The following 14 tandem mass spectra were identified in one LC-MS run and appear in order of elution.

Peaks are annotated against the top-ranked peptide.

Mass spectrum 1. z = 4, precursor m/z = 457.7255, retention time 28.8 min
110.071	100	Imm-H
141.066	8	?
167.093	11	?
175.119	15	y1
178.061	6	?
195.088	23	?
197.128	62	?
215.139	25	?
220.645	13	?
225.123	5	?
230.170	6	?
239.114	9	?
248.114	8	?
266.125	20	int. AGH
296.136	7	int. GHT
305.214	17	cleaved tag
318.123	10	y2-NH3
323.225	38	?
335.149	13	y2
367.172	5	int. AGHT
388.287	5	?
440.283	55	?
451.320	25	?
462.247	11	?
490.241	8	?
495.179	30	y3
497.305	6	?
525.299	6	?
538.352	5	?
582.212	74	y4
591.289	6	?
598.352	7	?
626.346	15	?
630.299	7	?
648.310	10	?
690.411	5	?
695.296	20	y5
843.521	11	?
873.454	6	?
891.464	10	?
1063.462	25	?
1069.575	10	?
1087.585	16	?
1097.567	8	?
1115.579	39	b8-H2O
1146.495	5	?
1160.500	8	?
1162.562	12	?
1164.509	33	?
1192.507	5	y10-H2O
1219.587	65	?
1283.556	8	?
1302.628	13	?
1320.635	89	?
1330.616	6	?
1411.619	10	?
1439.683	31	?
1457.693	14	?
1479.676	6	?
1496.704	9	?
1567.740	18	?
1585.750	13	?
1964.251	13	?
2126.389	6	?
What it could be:
#1 [+304.2071]-ELAGHTGYLSC[+57.0215]C[+57.0215]R	90%
Precursor error: +0.0 ppm

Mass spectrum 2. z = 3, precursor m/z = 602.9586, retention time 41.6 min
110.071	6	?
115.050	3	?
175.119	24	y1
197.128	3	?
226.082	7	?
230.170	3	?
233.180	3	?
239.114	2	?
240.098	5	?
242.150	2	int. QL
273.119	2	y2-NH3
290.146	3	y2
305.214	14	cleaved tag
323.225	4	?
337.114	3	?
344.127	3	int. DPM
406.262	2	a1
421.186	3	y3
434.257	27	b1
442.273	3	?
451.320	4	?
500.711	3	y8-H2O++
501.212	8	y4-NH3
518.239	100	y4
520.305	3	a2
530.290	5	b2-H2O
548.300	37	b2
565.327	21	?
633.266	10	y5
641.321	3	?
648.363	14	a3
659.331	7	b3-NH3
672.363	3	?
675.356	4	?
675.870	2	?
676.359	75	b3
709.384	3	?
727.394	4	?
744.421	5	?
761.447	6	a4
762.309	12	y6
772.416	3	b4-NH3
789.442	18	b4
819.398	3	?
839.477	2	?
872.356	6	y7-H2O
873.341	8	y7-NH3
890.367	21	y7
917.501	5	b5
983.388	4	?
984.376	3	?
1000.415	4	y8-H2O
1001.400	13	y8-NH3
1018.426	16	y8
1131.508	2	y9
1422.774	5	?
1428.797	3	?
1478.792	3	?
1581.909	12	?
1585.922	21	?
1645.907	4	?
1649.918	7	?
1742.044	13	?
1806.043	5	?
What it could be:
#1 [+304.2071]-ENQLQQEDPMDR	99%
Precursor error: +0.1 ppm

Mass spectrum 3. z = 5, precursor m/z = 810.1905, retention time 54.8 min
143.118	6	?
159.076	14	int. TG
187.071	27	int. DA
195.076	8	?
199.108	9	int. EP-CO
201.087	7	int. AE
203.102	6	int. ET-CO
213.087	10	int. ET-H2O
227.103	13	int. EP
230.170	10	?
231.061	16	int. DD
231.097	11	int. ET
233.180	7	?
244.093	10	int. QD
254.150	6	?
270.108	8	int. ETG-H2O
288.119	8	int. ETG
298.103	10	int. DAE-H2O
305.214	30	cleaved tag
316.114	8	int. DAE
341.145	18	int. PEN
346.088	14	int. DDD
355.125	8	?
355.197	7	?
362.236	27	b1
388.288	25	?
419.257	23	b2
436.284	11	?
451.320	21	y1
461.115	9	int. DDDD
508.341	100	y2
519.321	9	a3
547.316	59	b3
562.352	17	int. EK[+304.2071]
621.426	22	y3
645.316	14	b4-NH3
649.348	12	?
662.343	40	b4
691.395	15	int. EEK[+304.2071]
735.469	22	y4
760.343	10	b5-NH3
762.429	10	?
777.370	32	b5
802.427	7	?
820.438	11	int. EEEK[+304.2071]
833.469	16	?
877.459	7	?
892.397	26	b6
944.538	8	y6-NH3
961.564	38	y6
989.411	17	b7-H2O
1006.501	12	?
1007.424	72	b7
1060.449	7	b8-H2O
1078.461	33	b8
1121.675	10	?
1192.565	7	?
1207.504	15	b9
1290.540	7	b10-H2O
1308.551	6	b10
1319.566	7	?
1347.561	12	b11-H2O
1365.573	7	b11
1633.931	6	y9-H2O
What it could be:
#1 [+304.2071]-GGQDDDDAETGLTEGEGEGEEEK[+304.2071]EPENLGK[+304.2071]	99%
Precursor error: -0.5 ppm

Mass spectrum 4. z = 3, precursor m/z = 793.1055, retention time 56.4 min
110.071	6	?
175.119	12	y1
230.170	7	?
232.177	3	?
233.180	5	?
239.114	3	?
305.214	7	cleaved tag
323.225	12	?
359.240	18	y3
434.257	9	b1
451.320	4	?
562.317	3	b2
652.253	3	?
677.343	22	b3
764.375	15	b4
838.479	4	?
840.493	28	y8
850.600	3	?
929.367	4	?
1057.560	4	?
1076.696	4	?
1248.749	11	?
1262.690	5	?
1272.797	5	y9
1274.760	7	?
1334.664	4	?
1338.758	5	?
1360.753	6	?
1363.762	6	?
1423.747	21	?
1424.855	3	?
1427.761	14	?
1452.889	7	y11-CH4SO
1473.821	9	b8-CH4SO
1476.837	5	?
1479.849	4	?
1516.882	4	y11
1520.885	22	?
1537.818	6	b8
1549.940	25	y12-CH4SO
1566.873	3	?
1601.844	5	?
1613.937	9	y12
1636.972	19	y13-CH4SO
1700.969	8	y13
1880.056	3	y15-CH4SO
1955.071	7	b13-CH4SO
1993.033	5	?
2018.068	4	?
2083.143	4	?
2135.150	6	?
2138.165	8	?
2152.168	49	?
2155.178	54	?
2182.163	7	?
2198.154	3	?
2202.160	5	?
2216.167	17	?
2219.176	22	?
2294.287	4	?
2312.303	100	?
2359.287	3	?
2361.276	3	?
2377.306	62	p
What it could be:
#1 [+304.2071]-EQDSPPM[+15.9949]K[+304.2071]PGVLDAIR	99%
Precursor error: -0.9 ppm

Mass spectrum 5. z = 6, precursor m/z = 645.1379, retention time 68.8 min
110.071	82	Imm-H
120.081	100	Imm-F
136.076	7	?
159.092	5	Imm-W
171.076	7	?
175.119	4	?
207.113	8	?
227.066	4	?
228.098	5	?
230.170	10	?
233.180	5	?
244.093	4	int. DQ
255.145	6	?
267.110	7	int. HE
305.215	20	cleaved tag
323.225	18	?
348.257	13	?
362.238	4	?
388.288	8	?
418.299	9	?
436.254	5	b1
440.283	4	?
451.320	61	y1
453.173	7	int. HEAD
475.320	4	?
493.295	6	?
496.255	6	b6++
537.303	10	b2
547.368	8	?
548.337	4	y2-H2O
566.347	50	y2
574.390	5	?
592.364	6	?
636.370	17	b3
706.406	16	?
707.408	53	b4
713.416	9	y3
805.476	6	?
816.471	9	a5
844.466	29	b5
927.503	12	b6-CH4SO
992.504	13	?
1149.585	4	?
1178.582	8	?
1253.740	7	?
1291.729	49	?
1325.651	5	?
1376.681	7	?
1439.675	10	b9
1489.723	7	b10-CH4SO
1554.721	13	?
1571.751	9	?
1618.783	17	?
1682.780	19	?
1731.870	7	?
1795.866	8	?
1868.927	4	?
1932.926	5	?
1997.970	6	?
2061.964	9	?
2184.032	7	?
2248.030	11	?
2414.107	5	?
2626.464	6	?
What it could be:
#1 [+304.2071]-MTVAHM[+15.9949]WFDNQIHEADTTEDQSGTSFDK[+304.2071]	90%
Precursor error: -0.5 ppm

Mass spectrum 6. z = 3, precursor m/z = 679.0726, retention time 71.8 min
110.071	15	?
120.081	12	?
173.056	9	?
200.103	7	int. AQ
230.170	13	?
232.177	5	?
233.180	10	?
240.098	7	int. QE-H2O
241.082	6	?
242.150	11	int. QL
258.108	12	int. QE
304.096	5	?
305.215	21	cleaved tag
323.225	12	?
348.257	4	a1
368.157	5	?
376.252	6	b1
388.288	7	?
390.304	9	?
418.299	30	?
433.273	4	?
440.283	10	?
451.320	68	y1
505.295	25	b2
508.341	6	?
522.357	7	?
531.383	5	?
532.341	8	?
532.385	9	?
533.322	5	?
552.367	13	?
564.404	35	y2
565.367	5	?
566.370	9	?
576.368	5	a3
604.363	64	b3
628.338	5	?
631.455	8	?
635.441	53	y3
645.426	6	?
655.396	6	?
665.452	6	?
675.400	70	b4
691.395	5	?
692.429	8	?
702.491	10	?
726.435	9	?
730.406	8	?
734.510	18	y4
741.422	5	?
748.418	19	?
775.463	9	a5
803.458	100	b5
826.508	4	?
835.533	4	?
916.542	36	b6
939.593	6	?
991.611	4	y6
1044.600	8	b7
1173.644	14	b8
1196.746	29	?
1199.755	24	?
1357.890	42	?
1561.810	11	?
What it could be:
#1 [+304.2071]-AEVAQLQEQVALK[+304.2071]	99%
Precursor error: -0.5 ppm

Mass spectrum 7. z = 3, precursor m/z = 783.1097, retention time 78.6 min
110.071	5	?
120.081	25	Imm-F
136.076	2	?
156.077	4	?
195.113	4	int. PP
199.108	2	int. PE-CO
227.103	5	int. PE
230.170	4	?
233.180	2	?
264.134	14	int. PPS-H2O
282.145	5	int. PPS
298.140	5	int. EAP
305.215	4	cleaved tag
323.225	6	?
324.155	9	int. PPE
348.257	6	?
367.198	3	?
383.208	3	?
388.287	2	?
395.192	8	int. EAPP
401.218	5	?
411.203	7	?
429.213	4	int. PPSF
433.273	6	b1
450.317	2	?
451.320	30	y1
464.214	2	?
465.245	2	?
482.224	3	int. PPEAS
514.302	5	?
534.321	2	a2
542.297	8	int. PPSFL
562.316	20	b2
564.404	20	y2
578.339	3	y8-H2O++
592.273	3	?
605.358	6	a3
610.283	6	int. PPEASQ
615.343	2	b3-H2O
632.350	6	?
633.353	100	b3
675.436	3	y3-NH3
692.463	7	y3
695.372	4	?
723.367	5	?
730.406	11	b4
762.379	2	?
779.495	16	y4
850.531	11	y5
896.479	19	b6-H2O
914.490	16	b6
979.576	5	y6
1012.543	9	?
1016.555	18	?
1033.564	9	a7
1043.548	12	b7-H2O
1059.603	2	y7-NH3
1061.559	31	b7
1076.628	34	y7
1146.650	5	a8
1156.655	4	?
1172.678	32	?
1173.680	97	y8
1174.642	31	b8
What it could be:
#1 [+304.2071]-QEAPPSFLPPEASQLK[+304.2071]	99%
Precursor error: -0.3 ppm

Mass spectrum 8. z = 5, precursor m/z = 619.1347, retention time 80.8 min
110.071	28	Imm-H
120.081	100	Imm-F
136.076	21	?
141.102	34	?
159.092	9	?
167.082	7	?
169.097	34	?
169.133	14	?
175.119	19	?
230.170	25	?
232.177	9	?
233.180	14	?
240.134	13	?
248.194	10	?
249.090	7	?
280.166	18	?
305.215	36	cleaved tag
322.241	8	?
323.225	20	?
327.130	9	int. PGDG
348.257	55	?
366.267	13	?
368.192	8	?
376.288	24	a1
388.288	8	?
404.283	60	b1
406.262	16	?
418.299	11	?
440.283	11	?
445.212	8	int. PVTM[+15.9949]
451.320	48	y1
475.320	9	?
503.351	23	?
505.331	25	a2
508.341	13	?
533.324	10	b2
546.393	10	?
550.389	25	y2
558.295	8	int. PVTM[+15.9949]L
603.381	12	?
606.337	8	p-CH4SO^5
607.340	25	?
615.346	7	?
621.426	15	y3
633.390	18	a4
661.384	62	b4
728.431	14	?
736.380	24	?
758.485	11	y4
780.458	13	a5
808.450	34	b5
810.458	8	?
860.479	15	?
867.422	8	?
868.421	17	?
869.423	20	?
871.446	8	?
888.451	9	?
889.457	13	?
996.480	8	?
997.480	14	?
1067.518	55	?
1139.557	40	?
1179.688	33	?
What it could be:
#1 [+304.2071]-VEGAFPVTM[+15.9949]LPGDGVGPELM[+15.9949]HAVK[+304.2071]	90%
Precursor error: -0.3 ppm

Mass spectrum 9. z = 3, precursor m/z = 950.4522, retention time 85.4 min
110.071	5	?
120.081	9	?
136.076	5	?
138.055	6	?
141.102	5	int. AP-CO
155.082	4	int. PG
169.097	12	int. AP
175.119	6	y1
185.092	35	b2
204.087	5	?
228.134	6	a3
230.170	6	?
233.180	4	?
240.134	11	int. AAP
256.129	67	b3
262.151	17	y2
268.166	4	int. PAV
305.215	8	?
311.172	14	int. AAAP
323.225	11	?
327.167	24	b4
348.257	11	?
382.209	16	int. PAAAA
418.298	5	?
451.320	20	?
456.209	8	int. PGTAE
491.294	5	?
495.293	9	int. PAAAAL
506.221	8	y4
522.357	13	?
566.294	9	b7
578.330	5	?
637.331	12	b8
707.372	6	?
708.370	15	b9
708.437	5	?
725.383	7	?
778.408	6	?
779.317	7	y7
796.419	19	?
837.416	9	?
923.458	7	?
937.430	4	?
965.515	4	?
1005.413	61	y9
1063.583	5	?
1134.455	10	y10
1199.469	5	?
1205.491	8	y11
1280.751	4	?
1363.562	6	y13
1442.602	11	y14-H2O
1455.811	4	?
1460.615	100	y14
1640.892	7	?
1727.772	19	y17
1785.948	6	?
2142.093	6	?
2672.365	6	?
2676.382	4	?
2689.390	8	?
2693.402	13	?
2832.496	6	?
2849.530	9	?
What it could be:
#1 [+42.0106]-AAAAPAAAALTEAPAVPGTAEPETGDEDSR	99%
Precursor error: -0.5 ppm

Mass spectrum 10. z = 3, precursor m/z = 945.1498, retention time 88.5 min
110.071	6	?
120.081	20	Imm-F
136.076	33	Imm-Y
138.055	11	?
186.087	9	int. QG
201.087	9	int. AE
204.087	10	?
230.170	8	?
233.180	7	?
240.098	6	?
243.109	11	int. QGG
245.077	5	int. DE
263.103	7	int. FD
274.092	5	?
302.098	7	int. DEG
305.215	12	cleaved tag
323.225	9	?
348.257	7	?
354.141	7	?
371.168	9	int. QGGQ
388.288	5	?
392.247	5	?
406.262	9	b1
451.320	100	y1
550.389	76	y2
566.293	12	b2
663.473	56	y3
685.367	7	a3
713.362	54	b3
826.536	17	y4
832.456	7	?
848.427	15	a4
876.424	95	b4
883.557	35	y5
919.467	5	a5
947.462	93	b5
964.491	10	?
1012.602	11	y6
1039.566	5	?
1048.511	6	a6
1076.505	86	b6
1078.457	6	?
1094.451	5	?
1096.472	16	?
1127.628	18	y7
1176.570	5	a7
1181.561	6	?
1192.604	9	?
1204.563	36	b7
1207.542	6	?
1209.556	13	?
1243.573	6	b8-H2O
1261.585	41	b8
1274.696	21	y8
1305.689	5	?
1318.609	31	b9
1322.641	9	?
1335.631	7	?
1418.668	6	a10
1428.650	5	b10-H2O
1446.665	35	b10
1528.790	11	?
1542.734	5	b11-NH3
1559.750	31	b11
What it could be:
#1 [+304.2071]-TC[+57.0215]FYAEQGGQIFDEGYLVK[+304.2071]	99%
Precursor error: -0.5 ppm

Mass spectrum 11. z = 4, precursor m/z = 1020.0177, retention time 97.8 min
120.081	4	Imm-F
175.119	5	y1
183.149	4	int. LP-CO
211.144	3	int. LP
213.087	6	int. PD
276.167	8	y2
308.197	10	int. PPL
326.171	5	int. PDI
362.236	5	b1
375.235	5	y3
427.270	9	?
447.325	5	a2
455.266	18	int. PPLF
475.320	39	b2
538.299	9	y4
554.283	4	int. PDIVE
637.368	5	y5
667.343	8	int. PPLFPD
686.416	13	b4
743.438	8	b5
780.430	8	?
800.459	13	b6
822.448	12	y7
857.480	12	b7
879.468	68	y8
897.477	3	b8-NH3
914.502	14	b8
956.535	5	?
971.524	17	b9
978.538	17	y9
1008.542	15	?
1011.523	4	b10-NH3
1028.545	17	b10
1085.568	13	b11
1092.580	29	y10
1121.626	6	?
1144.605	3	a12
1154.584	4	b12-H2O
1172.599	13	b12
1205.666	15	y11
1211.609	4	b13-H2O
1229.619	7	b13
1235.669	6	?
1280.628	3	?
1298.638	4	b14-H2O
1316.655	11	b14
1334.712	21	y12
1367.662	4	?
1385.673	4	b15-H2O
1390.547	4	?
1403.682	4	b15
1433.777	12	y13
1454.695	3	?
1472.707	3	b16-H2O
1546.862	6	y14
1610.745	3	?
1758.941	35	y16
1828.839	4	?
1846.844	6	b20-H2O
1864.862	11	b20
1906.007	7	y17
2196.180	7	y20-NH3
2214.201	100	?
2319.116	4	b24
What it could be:
#1 [+304.2071]-GLPNGGGGGGGSGSSSSSAEPPLFPDIVELNVGGQVYVTR	99%
Precursor error: +0.1 ppm

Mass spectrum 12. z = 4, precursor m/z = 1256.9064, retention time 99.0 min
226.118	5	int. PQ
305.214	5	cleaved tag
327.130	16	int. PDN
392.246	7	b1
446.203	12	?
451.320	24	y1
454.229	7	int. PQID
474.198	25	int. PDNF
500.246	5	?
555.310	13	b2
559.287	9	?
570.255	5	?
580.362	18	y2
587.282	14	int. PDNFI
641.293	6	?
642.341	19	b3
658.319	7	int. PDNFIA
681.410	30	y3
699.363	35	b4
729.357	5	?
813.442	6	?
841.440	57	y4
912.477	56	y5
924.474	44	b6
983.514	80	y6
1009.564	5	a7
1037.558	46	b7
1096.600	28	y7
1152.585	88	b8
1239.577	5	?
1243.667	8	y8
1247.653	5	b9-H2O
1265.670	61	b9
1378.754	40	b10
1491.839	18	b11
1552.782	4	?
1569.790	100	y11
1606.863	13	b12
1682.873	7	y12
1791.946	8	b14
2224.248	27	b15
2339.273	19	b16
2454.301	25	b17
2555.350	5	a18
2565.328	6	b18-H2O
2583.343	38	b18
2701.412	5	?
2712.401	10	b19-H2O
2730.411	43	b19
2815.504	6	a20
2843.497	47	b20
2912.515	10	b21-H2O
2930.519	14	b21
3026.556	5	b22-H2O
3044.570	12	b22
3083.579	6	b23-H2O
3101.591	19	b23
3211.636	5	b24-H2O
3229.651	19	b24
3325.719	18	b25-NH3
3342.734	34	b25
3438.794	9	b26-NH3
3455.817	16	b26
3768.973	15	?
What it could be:
#1 [+304.2071]-SYSGPQIDILIDQGK[+304.2071]DDEFLSNGQLLPDNFIAAC[+57.0215]TEK[+304.2071]	99%
Precursor error: +0.4 ppm

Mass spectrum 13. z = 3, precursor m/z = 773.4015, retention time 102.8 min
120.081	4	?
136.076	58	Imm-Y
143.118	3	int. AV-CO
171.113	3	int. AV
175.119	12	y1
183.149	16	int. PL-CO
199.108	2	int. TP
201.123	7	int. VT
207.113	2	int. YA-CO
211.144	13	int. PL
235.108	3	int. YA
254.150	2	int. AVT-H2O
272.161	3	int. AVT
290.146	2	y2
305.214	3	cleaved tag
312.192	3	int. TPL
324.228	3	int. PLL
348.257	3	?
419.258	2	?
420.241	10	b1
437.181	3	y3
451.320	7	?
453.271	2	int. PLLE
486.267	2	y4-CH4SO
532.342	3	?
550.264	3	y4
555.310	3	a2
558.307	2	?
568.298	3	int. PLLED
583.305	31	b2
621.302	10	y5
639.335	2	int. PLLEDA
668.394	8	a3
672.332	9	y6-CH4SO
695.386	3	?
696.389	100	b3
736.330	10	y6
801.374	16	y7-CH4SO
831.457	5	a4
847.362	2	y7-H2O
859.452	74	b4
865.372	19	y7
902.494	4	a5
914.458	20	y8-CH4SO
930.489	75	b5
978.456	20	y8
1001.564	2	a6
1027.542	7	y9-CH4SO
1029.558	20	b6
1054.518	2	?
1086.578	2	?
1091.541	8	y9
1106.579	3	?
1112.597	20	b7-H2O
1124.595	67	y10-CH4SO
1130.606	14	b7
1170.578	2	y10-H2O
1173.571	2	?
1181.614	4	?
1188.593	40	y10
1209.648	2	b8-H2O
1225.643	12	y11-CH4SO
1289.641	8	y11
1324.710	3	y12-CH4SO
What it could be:
#1 [+304.2071]-DYIYAVTPLLEDALM[+15.9949]DR	99%
Precursor error: -0.4 ppm

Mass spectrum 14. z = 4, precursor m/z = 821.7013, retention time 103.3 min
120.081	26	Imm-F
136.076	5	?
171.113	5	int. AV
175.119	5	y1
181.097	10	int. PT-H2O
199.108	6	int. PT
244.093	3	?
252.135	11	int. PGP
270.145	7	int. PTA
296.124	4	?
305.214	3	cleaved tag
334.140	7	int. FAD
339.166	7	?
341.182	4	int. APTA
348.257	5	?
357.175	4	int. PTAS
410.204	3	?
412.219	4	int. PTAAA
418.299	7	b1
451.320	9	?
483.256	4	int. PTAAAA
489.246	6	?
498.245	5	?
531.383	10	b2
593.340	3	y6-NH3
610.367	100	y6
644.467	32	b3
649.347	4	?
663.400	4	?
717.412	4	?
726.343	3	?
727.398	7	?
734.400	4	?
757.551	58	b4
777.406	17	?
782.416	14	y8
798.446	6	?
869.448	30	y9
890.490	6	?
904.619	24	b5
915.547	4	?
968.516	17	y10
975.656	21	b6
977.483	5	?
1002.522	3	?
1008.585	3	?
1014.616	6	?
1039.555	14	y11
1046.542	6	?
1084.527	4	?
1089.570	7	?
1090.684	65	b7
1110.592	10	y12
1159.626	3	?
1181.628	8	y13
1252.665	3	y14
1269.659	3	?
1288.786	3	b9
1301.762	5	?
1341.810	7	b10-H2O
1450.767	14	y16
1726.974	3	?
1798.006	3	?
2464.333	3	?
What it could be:
#1 [+304.2071]-LLLLFADPTASASASAPTAAAAVSGDPGPALR	99%
Precursor error: -0.7 ppm

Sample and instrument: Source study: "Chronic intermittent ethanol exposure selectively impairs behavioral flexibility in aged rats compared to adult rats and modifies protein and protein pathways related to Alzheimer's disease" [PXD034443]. Sample: Rattus norvegicus. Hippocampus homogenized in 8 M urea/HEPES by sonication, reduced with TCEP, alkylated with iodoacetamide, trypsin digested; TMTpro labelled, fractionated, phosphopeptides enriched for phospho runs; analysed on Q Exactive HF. Conditions of this sample: material: hippocampus; time: aged (70 weeks old at start); tmt mix: ethanol gavage and water gavage rats; fraction: 1. The protein sample was treated with trypsin for digestion. Instrument for these spectra: Q Exactive HF.